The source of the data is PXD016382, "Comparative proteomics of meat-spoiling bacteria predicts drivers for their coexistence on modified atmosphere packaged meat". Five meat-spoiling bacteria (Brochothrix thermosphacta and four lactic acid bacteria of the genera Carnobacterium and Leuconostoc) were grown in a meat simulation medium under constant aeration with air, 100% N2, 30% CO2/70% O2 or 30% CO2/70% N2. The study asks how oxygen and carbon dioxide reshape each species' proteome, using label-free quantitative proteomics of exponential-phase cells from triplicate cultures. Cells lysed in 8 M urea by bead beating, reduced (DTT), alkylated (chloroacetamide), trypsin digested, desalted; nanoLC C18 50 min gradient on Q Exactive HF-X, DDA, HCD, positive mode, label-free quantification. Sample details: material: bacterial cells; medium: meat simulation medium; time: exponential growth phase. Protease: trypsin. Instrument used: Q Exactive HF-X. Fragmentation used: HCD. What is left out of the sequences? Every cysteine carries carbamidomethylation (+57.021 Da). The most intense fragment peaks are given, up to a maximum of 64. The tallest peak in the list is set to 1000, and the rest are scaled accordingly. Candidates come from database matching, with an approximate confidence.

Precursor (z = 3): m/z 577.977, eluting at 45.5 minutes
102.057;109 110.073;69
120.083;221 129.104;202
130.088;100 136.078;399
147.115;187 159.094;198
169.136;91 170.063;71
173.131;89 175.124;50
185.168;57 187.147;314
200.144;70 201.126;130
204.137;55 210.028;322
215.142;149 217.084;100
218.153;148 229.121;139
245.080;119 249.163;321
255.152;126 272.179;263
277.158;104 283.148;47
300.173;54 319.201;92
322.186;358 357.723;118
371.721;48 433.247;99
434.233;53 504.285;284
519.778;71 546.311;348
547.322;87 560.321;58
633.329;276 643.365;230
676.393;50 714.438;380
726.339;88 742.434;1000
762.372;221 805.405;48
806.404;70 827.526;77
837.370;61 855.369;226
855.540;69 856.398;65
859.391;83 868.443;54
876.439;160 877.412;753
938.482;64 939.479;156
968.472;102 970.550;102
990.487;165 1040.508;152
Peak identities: 102.057 -> imm. E, 120.083 -> imm. F, 129.104 -> y1-H2O, 130.088 -> y1-NH3, 147.115 -> y1, 200.144 -> y2-H2O, 201.126 -> y2-NH3, 218.153 -> y2, 319.201 -> y3, 322.186 -> b5 2+, 371.721 -> b6 2+, 433.247 -> y4, 504.285 -> y5, 546.311 -> b4, 633.329 -> y6, 643.365 -> b5, 714.438 -> a6, 742.434 -> b6, 762.372 -> y7, 859.391 -> y8-H2O, 970.550 -> b8, 990.487 -> y9
First choice: FRIEPVIDEEANTAK
Certainty: very high
Next best: none in contention
Elemental formula: C76H122N20O26
Monoisotopic mass: 1730.8839 Da
Cleavages seen: 10 of 14
Protein match: DNA polymerase III PolC-type (polC, A0AAW9JNV0)
Residues: 160-174
Species: Carnobacterium maltaromaticum